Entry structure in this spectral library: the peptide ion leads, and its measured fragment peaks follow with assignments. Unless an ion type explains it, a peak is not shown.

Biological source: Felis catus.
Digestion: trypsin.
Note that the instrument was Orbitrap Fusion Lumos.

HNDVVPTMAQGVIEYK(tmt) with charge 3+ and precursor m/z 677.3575
```
101.071  14 (imm(Q))
110.071  34 (imm(H))
136.075  18 (imm(Y))
230.170  100 (whole tag)
367.134  21 (b3+)
376.275  60 (y1+)
438.705  24 (b8-H2O++)
539.338  82 (y2+)
565.273  88 (b5+)
575.773  33 (b11++)
668.382  92 (y3+)
745.363  32 (b7-H2O+)
763.370  27 (b7+)
781.464  100 (y4+)
894.411  27 (b8+)
1150.525  26 (b11+)
```
Confidence in the match: highly likely
Other possibilities: HNDVVPTMAQGVLEYK(tmt) (less likely)

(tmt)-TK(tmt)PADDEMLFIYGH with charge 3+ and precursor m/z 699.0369
```
110.071  16 (imm(H))
120.081  13 (imm(F))
136.075  8 (imm(Y))
156.076  34 (y1+)
195.087  5 (y2-H2O+)
213.098  24 (y2+)
230.170  8 (whole tag)
344.742  3 (b2++)
376.161  10 (y3+)
486.300  14 (b5++)
489.244  3 (y4+)
543.814  19 (b6++)
608.335  39 (b7++)
636.314  2 (y5+)
673.855  77 (b8++)
688.475  2 (b2+)
693.030  2 (parent-H2O+++)
730.397  100 (b9++)
803.931  44 (b10++)
860.472  7 (b11++)
1346.703  4 (b8+)
1459.783  4 (b9+)
```
Confidence in the match: almost certain

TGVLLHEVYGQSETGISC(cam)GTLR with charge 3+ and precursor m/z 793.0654
```
101.071  5 (imm(Q))
102.055  4 (imm(E))
110.071  14 (imm(H))
136.076  15 (imm(Y))
159.077  7 (b2+)
175.119  18 (y1+)
186.088  7 (internal GQ)
258.146  23 (b3+)
267.110  8 (internal HE)
288.204  6 (y2+)
348.167  9 (internal HEV-H2O)
349.151  7 (internal YGQ)
364.234  12 (internal LLH)
366.179  11 (internal HEV)
380.194  8 (internal LHE)
446.274  16 (y4+)
606.303  25 (y5+)
621.372  19 (b6+)
693.337  100 (y6+)
750.416  43 (b7+)
806.419  24 (y7+)
849.484  56 (b8+)
863.442  71 (y8+)
964.490  80 (y9+)
1012.544  26 (b9+)
1069.568  18 (b10+)
1075.520  12 (y10-H2O+)
1093.531  20 (y10+)
1162.563  11 (y11-H2O+)
1180.563  33 (y11+)
1197.632  15 (b11+)
```
Confidence in the match: almost certain

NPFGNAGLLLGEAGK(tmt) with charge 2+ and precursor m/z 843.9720
```
120.080  23 (imm(F))
184.108  15 (a2+)
230.170  31 (whole tag)
242.149  8 (internal AGL)
341.161  19 (b3-H2O+)
342.145  29 (b3-NH3+)
376.276  28 (y1+)
399.167  13 (b4-NH3+)
416.192  11 (b4+)
433.297  35 (y2+)
504.334  36 (y3+)
513.207  15 (b5-NH3+)
584.245  13 (b6-NH3+)
601.274  9 (b6+)
633.376  20 (y4+)
641.268  15 (b7-NH3+)
690.398  100 (y5+)
771.372  9 (b8+)
803.482  78 (y6+)
916.566  63 (y7+)
1029.647  25 (y8+)
1086.673  41 (y9+)
1157.704  12 (y10+)
1271.758  11 (y11+)
1328.772  21 (y12+)
```
Confidence in the match: almost certain

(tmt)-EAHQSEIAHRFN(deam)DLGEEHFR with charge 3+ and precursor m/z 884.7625
```
110.071  30 (imm(H))
175.119  28 (y1+)
230.170  16 (whole tag)
331.219  27 (a1+)
359.213  22 (b1+)
459.247  44 (y3+)
512.762  21 (b7++)
588.290  30 (y4+)
825.913  100 (b12++)
878.759  60 (parent-H2O+++)
887.437  79 (y7+)
911.444  20 (b6+)
1002.465  65 (y8+)
1033.001  33 (b16++)
1097.525  32 (b17++)
1112.013  21 (y18++)
1117.491  29 (y9+)
1147.549  25 (y19++)
1264.552  36 (y10+)
```
Confidence in the match: almost certain